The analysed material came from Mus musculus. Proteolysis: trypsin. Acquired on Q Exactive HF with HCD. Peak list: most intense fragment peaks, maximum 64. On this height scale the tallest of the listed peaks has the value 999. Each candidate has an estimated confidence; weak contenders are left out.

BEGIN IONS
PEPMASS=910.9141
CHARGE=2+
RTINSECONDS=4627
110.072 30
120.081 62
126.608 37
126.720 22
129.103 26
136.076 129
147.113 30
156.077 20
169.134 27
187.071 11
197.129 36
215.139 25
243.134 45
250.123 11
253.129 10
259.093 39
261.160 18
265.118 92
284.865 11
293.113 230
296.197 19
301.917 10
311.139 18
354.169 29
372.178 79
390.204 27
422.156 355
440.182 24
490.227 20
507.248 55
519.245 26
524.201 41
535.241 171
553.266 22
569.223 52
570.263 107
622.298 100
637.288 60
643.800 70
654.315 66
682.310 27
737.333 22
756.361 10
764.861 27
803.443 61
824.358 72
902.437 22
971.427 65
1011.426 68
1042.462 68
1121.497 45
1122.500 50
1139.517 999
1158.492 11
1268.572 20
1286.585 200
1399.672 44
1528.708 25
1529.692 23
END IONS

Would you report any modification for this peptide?
No.

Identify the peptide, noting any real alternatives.
YEELFPAFSDSRECK
How sure: 0.99
Other contenders: none

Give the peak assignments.
120.08	F immonium
129.10	y_1-H2O
136.08	Y immonium
147.11	y_1
215.14	internal EL-CO
243.13	internal EL
250.12	y_2
259.09	internal EE
261.16	internal LF
265.12	a_2
293.11	b_2
354.17	internal EEL-H2O
372.18	internal EEL
390.20	internal ELF
422.16	b_3
507.25	a_4
519.25	internal EELF
535.24	b_4
570.26	y_10^2
622.30	y_5
643.80	y_11^2
654.32	a_5
682.31	b_5
737.33	y_6
764.86	y_13^2
824.36	y_7
971.43	y_8
1042.46	y_9
1121.50	y_10-H2O
1122.50	y_10-NH3
1139.52	y_10
1286.59	y_11
1399.67	y_12
1528.71	y_13

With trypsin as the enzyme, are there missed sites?
Yes; the enzyme missed 1, after R12.

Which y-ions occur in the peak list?
y1, y2, y5, y6, y7, y8, y9, y10, y11, y12 and y13.

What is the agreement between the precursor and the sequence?
The theoretical value, m/z 910.9116, yields a relative error of +2.7 ppm.

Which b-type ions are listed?
b2, b3, b4 and b5.